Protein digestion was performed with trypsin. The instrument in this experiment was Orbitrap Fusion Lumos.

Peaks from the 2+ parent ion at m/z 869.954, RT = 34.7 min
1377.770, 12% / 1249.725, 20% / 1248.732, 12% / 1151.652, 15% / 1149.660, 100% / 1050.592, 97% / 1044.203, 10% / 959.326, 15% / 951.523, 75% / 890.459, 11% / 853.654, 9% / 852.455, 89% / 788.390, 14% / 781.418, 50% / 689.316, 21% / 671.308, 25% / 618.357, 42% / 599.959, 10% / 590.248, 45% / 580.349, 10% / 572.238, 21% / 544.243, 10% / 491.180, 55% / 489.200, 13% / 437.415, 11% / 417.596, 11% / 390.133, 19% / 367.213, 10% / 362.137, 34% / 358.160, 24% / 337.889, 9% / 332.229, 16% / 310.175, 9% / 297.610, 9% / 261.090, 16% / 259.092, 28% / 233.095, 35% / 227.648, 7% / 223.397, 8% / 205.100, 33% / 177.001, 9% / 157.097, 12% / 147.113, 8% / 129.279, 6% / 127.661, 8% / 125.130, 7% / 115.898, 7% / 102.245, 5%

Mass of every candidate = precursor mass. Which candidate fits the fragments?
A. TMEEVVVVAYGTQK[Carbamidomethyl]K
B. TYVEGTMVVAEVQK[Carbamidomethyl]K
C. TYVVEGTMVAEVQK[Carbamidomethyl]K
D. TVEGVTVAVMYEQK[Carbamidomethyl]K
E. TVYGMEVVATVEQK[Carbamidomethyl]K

Answer: A (TMEEVVVVAYGTQK[Carbamidomethyl]K). Matches among the b and y ions: 16 for A, 2 for B, 2 for C, 2 for D and 2 for E.

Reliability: very likely
Assigned peaks: {"y1": 147.113, "y2": 332.229, "y5": 618.357, "y6": 781.418, "y7": 852.455, "y8": 951.523, "y9": 1050.592, "y10": 1149.660, "y11": 1248.732, "y12": 1377.770, "b2": 233.095, "b3": 362.137, "b4": 491.180, "b5": 590.248, "b6": 689.316, "b7": 788.390, "b5-H2O": 572.238, "b6-H2O": 671.308, "a2": 205.100, "internal-EE": 259.092, "internal-ME": 261.090, "internal-EEV": 358.160, "internal-MEE": 390.133, "internal-MEEV": 489.200}